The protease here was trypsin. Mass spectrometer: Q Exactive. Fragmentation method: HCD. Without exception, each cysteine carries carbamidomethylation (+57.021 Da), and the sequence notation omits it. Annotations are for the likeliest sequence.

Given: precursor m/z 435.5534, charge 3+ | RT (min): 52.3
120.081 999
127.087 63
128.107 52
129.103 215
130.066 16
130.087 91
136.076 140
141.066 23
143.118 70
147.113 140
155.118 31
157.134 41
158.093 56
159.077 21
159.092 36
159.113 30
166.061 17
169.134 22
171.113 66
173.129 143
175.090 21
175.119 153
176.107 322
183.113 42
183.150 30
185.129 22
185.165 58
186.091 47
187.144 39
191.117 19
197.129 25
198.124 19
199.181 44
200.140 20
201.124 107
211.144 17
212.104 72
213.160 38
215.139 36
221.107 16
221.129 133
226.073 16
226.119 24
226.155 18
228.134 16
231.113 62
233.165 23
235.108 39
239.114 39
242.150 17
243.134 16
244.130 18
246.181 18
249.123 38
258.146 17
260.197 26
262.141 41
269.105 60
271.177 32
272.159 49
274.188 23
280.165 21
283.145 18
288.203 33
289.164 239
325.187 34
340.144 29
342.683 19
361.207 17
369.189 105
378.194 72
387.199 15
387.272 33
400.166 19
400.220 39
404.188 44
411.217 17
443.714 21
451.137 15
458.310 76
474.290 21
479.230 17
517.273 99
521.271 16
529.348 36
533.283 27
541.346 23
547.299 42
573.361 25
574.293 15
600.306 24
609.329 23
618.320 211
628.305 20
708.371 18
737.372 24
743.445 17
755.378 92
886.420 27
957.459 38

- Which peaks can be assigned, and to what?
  [(175.119, "y1"), (289.164, "y3"), (404.188, "y4"), (517.273, "y5"), (618.320, "y6"), (755.378, "y7"), (378.194, "y7^2"), (886.420, "y8"), (443.714, "y8^2"), (957.459, "y9"), (479.230, "y9^2"), (249.123, "b2"), (158.093, "y1-17"), (600.306, "y6-18"), (737.372, "y7-18"), (369.189, "y7-18^2"), (231.113, "b2-18"), (221.129, "a2"), (143.118, "internal-VA-28"), (171.113, "internal-VA"), (173.129, "internal-TV-28"), (183.113, "internal-TV-18"), (187.144, "internal-TL-28"), (197.129, "internal-TL-18"), (201.124, "internal-TV"), (215.139, "internal-TL"), (239.114, "internal-HT"), (269.105, "internal-MH"), (272.159, "internal-TVA"), (340.144, "internal-AMH"), (120.081, "immonium F")]

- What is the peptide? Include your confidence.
  FTVAMHTLDGGR
Est. probability: 99%

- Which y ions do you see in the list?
  y1, y3, y4, y5, y6, y7, y8 and y9.

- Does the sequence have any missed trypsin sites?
  No missed cleavages.